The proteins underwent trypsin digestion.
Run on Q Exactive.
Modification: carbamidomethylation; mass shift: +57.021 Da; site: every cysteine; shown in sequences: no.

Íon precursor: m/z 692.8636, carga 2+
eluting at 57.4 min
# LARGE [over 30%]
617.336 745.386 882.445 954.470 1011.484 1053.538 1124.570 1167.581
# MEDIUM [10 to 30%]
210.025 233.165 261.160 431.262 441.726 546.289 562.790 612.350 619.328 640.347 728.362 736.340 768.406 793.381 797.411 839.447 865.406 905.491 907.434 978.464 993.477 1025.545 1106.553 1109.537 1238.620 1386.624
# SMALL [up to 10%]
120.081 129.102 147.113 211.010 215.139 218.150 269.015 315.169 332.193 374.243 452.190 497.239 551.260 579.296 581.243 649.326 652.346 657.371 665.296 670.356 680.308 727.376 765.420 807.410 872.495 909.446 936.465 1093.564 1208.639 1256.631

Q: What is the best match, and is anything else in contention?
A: FLLQ(+0.98)HQADVNAK
ID confidence: 0.99

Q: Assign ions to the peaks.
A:
147.11 y(1) +K
218.15 y(2) +A
332.19 y(3) +N
431.26 y(4) +V
546.29 y(5) +D
745.39 y(7) +QA
882.45 y(8) +H
441.73 y(8)(2+)
1011.48 y(9) +Q(+0.98)
1124.57 y(10) +L
562.79 y(10)(2+)
619.33 y(11)(2+) +L
261.16 b(2) +FL
374.24 b(3) +L
640.35 b(5) +Q(+0.98)H
768.41 b(6) +Q
839.45 b(7) +A
954.47 b(8) +D
1053.54 b(9) +V
1167.58 b(10) +N
1238.62 b(11) +A
129.10 y(1)-H2O
315.17 y(3)-NH3
727.38 y(7)-H2O
728.36 y(7)-NH3
993.48 y(9)-H2O
497.24 y(9)-H2O(2+)
1106.55 y(10)-H2O
936.47 b(8)-H2O
233.17 a(2)
612.35 a(5)
1025.55 a(9)
452.19 int. HQAD
120.08 immonium F

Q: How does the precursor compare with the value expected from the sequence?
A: Taking 692.8646 as the calculated m/z, the error equals -1.5 ppm.

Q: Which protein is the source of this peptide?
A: Ankyrin-1 (ANK1, P16157), residues 719 to 730.

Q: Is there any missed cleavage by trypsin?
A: None present.

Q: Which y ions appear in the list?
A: y1, y2, y3, y4, y5, y7, y8, y9, y10 and y11.